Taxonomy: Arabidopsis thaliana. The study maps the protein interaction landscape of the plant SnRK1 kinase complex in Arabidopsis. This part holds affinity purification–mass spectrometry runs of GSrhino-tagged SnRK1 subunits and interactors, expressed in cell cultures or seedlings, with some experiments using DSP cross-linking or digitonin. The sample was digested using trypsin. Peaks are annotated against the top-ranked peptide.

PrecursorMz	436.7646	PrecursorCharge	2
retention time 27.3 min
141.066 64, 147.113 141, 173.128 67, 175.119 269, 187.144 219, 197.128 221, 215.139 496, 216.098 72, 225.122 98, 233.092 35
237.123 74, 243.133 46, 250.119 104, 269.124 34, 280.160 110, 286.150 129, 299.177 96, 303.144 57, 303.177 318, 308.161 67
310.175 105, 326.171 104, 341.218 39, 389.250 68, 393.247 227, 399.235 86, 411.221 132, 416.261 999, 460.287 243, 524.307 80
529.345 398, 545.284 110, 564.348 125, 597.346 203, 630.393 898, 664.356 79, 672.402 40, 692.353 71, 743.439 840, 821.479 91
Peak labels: 175.12: y1 +R | 303.18: y2 +Q | 416.26: y3 +I | 529.35: y4 +I | 630.39: y5 +T | 243.13: b2 +EL | 286.15: y2-NH3 | 399.24: y3-NH3 | 225.12: b2-H2O | 326.17: b3-H2O | 215.14: a2
Candidate sequences:
- ELTIIQR - confident
Monoisotopic mass: 871.5127 Da
Mass error: +2.2 ppm
Matched intensity: 50%
Bonds covered: 5 of 6
Measured neutral mass: 871.515 Da
Stretches of unproven order: E1-L2